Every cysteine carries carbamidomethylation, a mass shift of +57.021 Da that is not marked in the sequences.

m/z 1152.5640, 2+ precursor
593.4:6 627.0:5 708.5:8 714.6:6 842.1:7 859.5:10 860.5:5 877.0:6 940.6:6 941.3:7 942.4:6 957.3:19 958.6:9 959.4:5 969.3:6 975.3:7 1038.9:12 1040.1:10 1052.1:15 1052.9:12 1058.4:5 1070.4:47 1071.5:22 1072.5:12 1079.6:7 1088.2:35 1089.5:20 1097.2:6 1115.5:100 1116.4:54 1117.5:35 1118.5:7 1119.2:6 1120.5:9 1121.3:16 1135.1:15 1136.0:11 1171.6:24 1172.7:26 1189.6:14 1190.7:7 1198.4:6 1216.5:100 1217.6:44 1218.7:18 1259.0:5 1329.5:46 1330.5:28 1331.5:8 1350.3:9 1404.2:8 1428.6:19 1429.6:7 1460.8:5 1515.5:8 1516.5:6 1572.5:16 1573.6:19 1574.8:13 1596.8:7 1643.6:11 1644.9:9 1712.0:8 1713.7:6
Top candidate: LDGGNGFAGSVITPFYDSM(ox)LVK - strong, 90%
Formula: C104H158N24O33S | Monoisotopic mass: 2303.1144 Da | Explained intensity: 61% | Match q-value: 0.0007 | Order not shown by the fragments: L1-D2, G3-F7, P14-Y16, S18-K22
Peaks accounted for:
593.4 6 y5
627.0 5 n/a
708.5 8 n/a
714.6 6 n/a
842.1 7 n/a
859.5 10 b10-NH3
860.5 5 b10-NH3+i
877.0 6 n/a
940.6 6 n/a
941.3 7 n/a
942.4 6 n/a
957.3 19 b11-H2O
958.6 9 n/a
959.4 5 n/a
969.3 6 n/a
975.3 7 b11
1038.9 12 y20(2+)
1040.1 10 n/a
1052.1 15 n/a
1052.9 12 n/a
1058.4 5 n/a
1070.4 47 b12-H2O
1071.5 22 n/a
1072.5 12 n/a
1079.6 7 n/a
1088.2 35 b12
1089.5 20 n/a
1097.2 6 n/a
1115.5 100 y9
1116.4 54 y9+i
1117.5 35 n/a
1118.5 7 n/a
1119.2 6 n/a
1120.5 9 n/a
1121.3 16 n/a
1135.1 15 n/a
1136.0 11 n/a
1171.6 24 b13-H2O
1172.7 26 n/a
1189.6 14 b13
1190.7 7 b13+i
1198.4 6 y10-H2O
1216.5 100 y10
1217.6 44 y10+i
1218.7 18 n/a
1259.0 5 n/a
1329.5 46 y11
1330.5 28 y11+i
1331.5 8 n/a
1350.3 9 n/a
1404.2 8 n/a
1428.6 19 y12
1429.6 7 y12+i
1460.8 5 n/a
1515.5 8 y13
1516.5 6 y13+i
1572.5 16 y14
1573.6 19 n/a
1574.8 13 n/a
1596.8 7 b16
1643.6 11 y15
1644.9 9 n/a
1712.0 8 n/a
1713.7 6 n/a

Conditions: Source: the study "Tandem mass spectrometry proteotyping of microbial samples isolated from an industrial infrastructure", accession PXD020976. Enzyme: trypsin. The data come from LTQ Orbitrap. Low-resolution MS/MS; allow 0.5 m/z on fragment masses.